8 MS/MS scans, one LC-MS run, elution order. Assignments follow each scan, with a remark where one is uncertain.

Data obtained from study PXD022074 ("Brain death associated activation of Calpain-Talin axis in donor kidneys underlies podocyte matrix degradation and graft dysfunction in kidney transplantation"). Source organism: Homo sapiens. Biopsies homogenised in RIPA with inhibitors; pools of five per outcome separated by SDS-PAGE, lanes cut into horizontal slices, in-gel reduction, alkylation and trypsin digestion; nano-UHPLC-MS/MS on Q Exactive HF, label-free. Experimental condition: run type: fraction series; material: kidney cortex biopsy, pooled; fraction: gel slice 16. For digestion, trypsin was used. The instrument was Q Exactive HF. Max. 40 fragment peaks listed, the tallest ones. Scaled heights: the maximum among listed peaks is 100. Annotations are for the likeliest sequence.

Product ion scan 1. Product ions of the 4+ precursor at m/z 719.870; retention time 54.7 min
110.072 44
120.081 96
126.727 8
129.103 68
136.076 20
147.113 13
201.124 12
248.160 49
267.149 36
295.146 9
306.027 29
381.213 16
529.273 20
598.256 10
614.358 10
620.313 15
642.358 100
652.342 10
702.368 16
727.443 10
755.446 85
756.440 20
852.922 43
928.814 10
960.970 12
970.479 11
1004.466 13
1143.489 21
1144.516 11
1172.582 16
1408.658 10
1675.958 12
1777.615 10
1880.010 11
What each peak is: b6 642.358; imm(F) 120.081; b7 755.446; y1-H2O 129.103; imm(H) 110.072; y15²⁺ 852.922; b5 529.273; y3 381.213; int PAHNIS 620.313; y18²⁺ 1004.466; y1 147.113; int IS 201.124; a7 727.443
Call: GRESVLIISTDPAHNISDAFDQKFSK via the M+1 peak
Reliability: strong
Elemental formula: C126H199N35O42
Protein's organism: Homo sapiens
Order not shown by the fragments: G1-V5, S9-D11, P12-K23, F24-S25

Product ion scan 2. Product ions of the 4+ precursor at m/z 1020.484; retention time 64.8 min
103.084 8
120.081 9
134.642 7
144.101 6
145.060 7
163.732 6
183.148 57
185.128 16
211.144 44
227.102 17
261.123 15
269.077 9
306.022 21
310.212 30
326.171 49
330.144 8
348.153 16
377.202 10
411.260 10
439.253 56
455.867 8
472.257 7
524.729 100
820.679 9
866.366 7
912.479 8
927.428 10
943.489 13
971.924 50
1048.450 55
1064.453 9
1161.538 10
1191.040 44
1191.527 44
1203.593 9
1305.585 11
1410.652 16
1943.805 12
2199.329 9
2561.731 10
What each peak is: int PIVE 439.253; b9 1048.450; y16²⁺ 971.924; int VEP 326.171; y20²⁺ 1191.040; int LVP 310.212; b3 348.153; b2 261.123; y7 927.428; y3 377.202; b10 1161.538; b3-H2O 330.144
Call: [Delta:H(2)C(2)]-YASIC[Carbamidomethyl]QQNGLVPIVEPEVIPDGDHDLEHC[Carbamidomethyl]QYVTEK
Reliability: weak

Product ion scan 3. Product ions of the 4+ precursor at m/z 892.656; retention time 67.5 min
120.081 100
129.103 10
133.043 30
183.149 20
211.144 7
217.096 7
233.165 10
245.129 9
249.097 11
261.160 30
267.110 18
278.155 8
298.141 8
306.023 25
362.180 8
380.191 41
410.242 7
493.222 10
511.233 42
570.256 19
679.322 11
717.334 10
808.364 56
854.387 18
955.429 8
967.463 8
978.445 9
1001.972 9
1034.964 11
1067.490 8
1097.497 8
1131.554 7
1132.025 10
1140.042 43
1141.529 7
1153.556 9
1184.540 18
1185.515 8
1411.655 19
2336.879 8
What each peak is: imm(F) 120.081; b7 808.364; y18²⁺ 1140.042; b4 511.233; b3 380.191; imm(C(cam)) 133.043; int PL-CO 183.149; y4 570.256; y6 854.387; b2 267.110; b2-H2O 249.097; y16²⁺ 1034.964; b6 679.322; y5 717.334; b4-H2O 493.222; y1-H2O 129.103; y8 1153.556; y2 278.155; b27³⁺ 1097.497; b3-H2O 362.180; int PAE 298.141; b8 955.429; y7 967.463; int PL 211.144
Call: [Acetyl]-SHIMPAEFSSC[Carbamidomethyl]PLNSDEEVNKWLHFYEMK
Reliability: strong
Elemental formula: C159H231N39O49S3
Protein's organism: Homo sapiens
Order not shown by the fragments: S1-H2, P5-A6, S9-C11, P12-L13, N14-K21, Y26-E27, M28-K29

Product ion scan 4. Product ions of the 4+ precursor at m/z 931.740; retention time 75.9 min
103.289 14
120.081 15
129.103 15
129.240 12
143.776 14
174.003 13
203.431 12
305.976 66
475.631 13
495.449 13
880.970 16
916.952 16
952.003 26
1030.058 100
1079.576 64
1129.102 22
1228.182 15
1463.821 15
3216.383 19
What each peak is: y20²⁺ 1030.058; y21²⁺ 1079.576; y18²⁺ 952.003; y22²⁺ 1129.102; y16²⁺ 880.970; imm(F) 120.081
Call: AALEAC[Carbamidomethyl]HKGWGVSVVVGVAASGEEIATRPFQLVTGR via the M+1 peak
Reliability: weak

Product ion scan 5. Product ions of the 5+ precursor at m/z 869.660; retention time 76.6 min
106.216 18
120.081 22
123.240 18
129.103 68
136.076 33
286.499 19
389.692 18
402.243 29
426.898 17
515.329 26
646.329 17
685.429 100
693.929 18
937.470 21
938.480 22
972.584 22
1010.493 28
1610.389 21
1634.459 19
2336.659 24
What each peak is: y7 685.429; imm(Y) 136.076; y4 402.243; b26³⁺ 1010.493; y5 515.329; y10 972.584; b8 938.480
Call: RLPEAIEEVKN[Deamidated]GGWTSWKPLWLC[Carbamidomethyl]GYGLTQSTVGIIGLGR via the M+1 peak
Reliability: weak
Also possible: RLPEAIEEVKNGGWTSWKPLWLC[Carbamidomethyl]GYGLTQSTVGIIGLGR via the M+2 peak, very weak

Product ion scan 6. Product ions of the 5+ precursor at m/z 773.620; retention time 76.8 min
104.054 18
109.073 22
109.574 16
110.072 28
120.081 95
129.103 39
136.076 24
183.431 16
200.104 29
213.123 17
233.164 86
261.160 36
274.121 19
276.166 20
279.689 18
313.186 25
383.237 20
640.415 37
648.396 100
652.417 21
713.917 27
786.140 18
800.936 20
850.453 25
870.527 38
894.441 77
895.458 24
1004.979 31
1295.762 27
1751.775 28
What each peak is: y12²⁺ 648.396; imm(F) 120.081; a2 233.164; y1-H2O 129.103; y8 870.527; b2 261.160; int AQ 200.104; imm(H) 110.072; y13²⁺ 713.917; y12 1295.762; int AQL 313.186; y6 652.417; y3 383.237; int C[Carbamidomethyl]L 274.121; imm(M) 104.054
Call: IFAQLDSIIDDRVILSSSTSC[Carbamidomethyl]LMPSKLFAGLVHVK via the M+3 peak
Reliability: very weak
Also possible: IFAQ[Deamidated]LDSIIDDRVILSSSTSC[Carbamidomethyl]LMPSKLFAGLVHVK via the M+2 peak, very weak

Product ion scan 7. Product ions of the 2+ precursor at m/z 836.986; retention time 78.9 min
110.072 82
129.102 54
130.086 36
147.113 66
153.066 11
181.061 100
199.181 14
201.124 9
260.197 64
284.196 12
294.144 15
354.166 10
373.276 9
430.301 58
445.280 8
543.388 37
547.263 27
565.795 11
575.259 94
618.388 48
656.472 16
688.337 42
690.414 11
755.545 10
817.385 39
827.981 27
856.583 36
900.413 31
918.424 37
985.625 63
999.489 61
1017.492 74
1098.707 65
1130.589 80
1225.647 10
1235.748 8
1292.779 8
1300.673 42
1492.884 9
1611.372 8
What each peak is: no assignments
Call: no reliable match

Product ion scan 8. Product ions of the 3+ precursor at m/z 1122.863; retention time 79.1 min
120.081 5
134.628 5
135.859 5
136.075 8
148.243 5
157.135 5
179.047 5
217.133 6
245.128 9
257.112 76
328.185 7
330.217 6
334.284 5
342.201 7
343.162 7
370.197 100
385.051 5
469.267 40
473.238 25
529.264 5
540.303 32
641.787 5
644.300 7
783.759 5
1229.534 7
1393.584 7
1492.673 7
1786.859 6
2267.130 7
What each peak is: b3 370.197; b2 257.112; b4 469.267; b5 540.303; int DPFI 473.238; int PF 245.128; imm(Y) 136.075; int DIV 328.185; a3 342.201; y6 644.300; y10 1229.534; int IND 343.162; int PF-CO 217.133; y5 529.264; imm(F) 120.081
Call: [Acetyl]-VDIVAINDPFIDLNYMVYM[Oxidation]FQYDSTHGK
Reliability: very weak
Also possible: [Acetyl]-VDIVAINDPFIDLNYM[Oxidation]VYMFQYDSTHGK, very weak